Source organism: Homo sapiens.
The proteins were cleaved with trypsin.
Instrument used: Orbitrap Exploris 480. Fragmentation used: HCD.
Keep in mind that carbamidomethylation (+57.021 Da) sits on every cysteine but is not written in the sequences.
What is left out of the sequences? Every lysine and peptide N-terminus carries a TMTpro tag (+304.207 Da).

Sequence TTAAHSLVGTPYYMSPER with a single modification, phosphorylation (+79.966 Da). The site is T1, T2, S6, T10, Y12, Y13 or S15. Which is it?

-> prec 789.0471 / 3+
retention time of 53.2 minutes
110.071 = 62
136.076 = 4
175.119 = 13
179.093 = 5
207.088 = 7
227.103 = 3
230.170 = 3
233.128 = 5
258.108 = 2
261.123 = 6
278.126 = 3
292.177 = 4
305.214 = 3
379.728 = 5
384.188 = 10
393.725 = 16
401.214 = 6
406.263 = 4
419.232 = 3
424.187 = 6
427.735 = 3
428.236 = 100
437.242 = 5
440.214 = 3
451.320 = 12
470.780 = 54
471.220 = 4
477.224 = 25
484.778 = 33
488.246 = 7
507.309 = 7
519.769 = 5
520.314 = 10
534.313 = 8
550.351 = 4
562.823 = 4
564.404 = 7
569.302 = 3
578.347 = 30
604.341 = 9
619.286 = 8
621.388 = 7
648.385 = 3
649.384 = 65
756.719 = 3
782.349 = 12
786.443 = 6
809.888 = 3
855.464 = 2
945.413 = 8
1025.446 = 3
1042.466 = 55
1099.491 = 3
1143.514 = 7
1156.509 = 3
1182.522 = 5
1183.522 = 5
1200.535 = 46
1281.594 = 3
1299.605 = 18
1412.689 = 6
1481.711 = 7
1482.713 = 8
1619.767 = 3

Looking at b5++ at 393.725, b3 at 578.347 and b4 at 649.384, the match is with S6, not with T2. Compatible with b6++ at 477.224, y10 at 1200.535 and y11 at 1299.605: S6. Not compatible: T10. It is S6, and not T1, that fits b5++ at 393.725, b3 at 578.347 and b4 at 649.384. S6 is the modified position, so the peptide reads TTAAHS(ph)LVGTPYYMSPER.

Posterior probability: 99%
Peak assignments: 110.071 immonium H, 136.076 immonium Y, 175.119 y1, 227.103 int. PE, 233.128 int. PY-CO, 261.123 int. PY, 305.214 cleaved tag, 384.188 y3-NH3, 393.725 b5++, 401.214 y3, 406.263 b1, 424.187 int. PYY, 428.236 b6-H3PO4++, 471.220 y4-NH3, 477.224 b6++, 484.778 b7-H3PO4++, 488.246 y4, 507.309 b2, 534.313 b8-H3PO4++, 550.351 a3, 562.823 b9-H3PO4++, 578.347 b3, 619.286 y5, 621.388 a4, 649.384 b4, 782.349 y6, 786.443 b5, 809.888 y14-H3PO4++, 855.464 b6-H3PO4, 945.413 y7, 1025.446 y8-NH3, 1042.466 y8, 1143.514 y9, 1182.522 y10-H2O, 1183.522 y10-H2O iso1, 1200.535 y10, 1281.594 y11-H2O, 1299.605 y11, 1412.689 y12, 1481.711 y13-H3PO4, 1482.713 y13-H3PO4 iso1